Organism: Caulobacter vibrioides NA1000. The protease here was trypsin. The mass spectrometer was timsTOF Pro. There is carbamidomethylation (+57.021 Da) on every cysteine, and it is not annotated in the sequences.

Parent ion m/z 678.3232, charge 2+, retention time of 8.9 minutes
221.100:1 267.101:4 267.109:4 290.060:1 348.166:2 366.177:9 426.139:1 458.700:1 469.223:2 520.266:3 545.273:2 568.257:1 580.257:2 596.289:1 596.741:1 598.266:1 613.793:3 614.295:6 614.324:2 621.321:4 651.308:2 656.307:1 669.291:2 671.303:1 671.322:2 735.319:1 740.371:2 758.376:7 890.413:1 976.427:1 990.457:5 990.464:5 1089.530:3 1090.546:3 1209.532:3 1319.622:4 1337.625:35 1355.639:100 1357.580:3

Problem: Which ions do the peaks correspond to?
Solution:
520.266: y6
621.321: y7 +T
758.376: y8 +H
990.464: y10 +TM
1089.530: y11 +V
545.273: y11++
613.793: y12++ +H
267.109: b2 +EH
366.177: b3 +V
598.266: b5 +TM
735.319: b6 +H
1209.532: b12
740.371: y8-H2O
348.166: b3-H2O
580.257: b5-H2O
976.427: b9-H2O
1355.639: parent
469.223: int HVTM

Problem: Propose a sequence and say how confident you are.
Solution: EHVTMHTGTASGK
Confidence: 99%